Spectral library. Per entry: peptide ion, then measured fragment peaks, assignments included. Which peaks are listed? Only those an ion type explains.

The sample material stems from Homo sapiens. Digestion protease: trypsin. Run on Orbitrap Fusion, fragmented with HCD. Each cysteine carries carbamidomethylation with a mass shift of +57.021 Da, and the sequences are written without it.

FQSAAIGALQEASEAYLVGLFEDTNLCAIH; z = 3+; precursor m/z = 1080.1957
1219.542,100 = y(10)
1389.646,93 = y(12)
1072.474,76 = y(9)
136.076,75 = imm. Y
500.229,70 = y(4)
618.325,65 = b(6)
156.077,62 = y(1)
943.431,56 = y(8)
276.134,43 = b(2)
828.404,42 = y(7)
505.241,39 = b(5)
120.081,39 = imm. F
746.385,38 = b(8)
340.198,29 = y(3)
1489.719,27 = y(13) 13C
727.357,26 = y(6)
859.469,26 = b(9)
613.314,25 = y(5)
1332.623,24 = y(11)
269.161,23 = y(2)
1488.715,22 = y(13)
729.352,22 = b(8)-NH3
1474.713,21 = b(15)
1116.566,21 = b(11)
1054.462,19 = y(9)-H2O
1187.606,18 = b(12)
987.529,17 = b(10)
600.313,15 = b(6)-H2O
363.166,15 = b(3)
288.119,14 = internal EAS
345.158,13 = b(3)-H2O
590.329,13 = a(6)
487.229,13 = b(5)-H2O
675.346,12 = b(7)
416.193,12 = b(4)-H2O
1372.631,12 = y(12)-NH3
270.180,11 = internal LVG
277.119,10 = internal FE
434.203,9 = b(4)
1201.523,9 = y(10)-H2O
110.071,9 = imm. H
343.197,8 = internal SAAI
Confidence in the match: very high

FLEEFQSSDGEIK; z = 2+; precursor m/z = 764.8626
735.352,100 = y(7)
1268.563,97 = y(11)
1010.479,85 = y(9)
261.160,81 = b(2)
863.410,77 = y(8)
233.165,75 = a(2)
1139.520,74 = y(10)
756.355,54 = p-NH3^2
519.246,52 = b(4)
634.786,51 = y(11)^2
794.372,50 = b(6)
755.857,49 = p-H2O^2
390.203,43 = b(3)
666.314,38 = b(5)
648.318,36 = y(6)
260.197,30 = y(2)
147.113,27 = y(1)
120.081,18 = imm. F
259.092,17 = internal EE
1382.615,16 = b(12)
446.262,14 = y(4)
881.406,11 = b(7)
638.317,11 = a(5)
846.382,10 = y(8)-NH3
561.287,10 = y(5)
102.055,10 = imm. E
1250.562,8 = y(11)-H2O
691.330,8 = y(12)^2
1251.543,7 = y(11)-NH3
625.783,7 = y(11)-H2O^2
406.162,5 = internal EEF
187.071,5 = internal GE
Confidence in the match: very high

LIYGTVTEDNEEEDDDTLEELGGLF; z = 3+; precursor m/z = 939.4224
120.081,100 = imm. F
166.086,92 = y(1)
199.181,52 = a(2)
136.076,29 = imm. Y
279.171,29 = y(2)
227.175,28 = b(2)
259.093,28 = internal EE
647.375,28 = b(6)
629.368,26 = b(6)-H2O
102.055,25 = imm. E
228.134,24 = internal LGG
372.177,21 = internal LEE
1235.577,21 = b(11)
143.118,19 = internal LG-CO
215.139,18 = internal TL
243.134,18 = internal LE
241.082,16 = internal EE-H2O
877.469,15 = b(8)
548.309,15 = b(5)
506.300,15 = y(5)
530.299,15 = b(5)-H2O
992.499,14 = b(9)
764.384,12 = y(7)
748.425,10 = b(7)
341.220,10 = internal LGGL
1106.539,10 = b(10)
354.167,9 = internal LEE-H2O
201.124,9 = internal TV
393.215,8 = y(4)
171.113,8 = internal LG
860.459,8 = b(8)-H2O 13C
859.461,7 = b(8)-H2O
244.094,7 = internal NE
245.077,7 = internal ED
390.239,7 = b(3)
Confidence in the match: very high